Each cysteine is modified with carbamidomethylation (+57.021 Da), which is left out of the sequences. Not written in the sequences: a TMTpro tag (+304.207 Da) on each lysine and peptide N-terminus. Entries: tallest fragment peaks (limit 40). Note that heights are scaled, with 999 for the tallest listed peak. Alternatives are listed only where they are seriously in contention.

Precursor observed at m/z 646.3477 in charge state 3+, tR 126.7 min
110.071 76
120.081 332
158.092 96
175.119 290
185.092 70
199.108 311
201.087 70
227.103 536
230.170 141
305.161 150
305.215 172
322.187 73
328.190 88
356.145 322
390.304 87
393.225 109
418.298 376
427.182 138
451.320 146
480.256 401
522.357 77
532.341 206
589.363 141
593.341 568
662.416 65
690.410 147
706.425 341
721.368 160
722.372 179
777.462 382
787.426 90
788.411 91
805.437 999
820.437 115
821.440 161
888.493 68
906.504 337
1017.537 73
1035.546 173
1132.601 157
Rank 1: LNGTDPEEAILSAFR [99%]
Mass error: -0.7 ppm | Bond coverage: 14 of 14 | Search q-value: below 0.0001 | From protein: Myosin regulatory light chain 2, atrial isoform (MYL7, Q01449) | Species: Homo sapiens
Annotated peaks: y1 = 175.119, y2 = 322.187, y3 = 393.225, y4 = 480.256, y5 = 593.341, y6 = 706.425, y7 = 777.462, y8 = 906.504, y9 = 1035.546, y10 = 1132.601, b1 = 418.298, b2 = 532.341, b3 = 589.363, b4 = 690.410, b5 = 805.437, y1-NH3 = 158.092, y2-NH3 = 305.161, y8-H2O = 888.493, y9-H2O = 1017.537, b5-H2O = 787.426, b5-NH3 = 788.411, a1 = 390.304, a4 = 662.416, PE-CO internal = 199.108, EA internal = 201.087, PE internal = 227.103, PEE internal = 356.145, PEEA internal = 427.182, immonium F = 120.081, whole tag = 305.215

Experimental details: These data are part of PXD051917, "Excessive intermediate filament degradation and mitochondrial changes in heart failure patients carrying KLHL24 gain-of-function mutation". Species: Homo sapiens. Digestion of the proteins employed trypsin. The fragmentation method was HCD, and the measurements were made on Orbitrap Exploris 480.